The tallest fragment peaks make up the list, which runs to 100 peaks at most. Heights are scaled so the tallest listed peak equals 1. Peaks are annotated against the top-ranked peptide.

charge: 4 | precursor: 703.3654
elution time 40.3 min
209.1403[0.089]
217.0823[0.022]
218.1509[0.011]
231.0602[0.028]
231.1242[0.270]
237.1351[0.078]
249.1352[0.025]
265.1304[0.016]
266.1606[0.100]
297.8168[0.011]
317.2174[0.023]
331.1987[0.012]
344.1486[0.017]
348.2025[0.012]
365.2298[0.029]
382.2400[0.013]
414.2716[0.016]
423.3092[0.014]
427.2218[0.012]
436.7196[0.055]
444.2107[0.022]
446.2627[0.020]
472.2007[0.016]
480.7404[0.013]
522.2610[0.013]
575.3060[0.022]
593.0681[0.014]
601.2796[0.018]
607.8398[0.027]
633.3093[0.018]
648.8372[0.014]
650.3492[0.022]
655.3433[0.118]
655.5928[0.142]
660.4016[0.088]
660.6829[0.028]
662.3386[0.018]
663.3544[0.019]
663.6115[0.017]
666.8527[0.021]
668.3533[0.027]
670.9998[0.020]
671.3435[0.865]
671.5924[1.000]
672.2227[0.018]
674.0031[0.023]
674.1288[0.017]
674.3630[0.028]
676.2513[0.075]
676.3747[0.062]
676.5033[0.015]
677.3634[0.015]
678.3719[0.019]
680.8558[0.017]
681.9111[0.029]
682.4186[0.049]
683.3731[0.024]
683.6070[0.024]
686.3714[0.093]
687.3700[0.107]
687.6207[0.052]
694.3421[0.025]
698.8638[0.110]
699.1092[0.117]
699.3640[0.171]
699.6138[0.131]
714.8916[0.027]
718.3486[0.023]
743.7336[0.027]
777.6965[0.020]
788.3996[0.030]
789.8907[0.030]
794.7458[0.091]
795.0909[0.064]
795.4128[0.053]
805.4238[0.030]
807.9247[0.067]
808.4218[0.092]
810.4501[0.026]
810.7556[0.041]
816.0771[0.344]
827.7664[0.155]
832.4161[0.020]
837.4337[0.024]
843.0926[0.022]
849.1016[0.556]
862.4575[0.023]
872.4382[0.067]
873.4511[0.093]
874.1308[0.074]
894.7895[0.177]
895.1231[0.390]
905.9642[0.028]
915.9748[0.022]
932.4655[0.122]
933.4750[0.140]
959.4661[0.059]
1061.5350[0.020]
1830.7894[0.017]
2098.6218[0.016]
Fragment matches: y4 414.2716; y7 718.3486; y9 872.4382; y9++ 436.7196; y10 959.4661; y14++ 714.8916; y16++ 807.9247; y24+++ 816.0771; y25+++ 849.1016; y26+++ 894.7895; y26++++ 671.3435; b2 266.1606; b3 365.2298; b2-NH3 249.1352; b3-NH3 348.2025; parent-CH4SO++++ 687.3700; parent-H2O++++ 698.8638; parent-NH3++++ 699.1092; y26++++ iso1 671.5924; parent-CH4SO++++ iso1 687.6207; parent-NH3++++ iso1 699.3640; parent-NH3++++ iso2 699.6138; y16++ iso1 808.4218; y26+++ iso1 895.1231
Match: KHVGGRVM(+15.99)VTDADRSILSPGGSC(+57.02)GPIK
How sure: 0.90
Modified residues: oxidation on M8 and carbamidomethylation on C23
Formula: C117H200N38O38S2
Bonds covered: 9 of 26
Source protein: General transcription factor II-I (GTF2I, P78347)
Location: 193-219
Taxon: Homo sapiens
Precursor neutral mass: 2809.432 Da

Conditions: The specimen is from Homo sapiens. Sample conditions: strain: U2OS; treatment: untreated; time: 0 h; extract: His10-SUMO-2 conjugate purification (denaturing). Digest: trypsin. Fragmentation was done with HCD.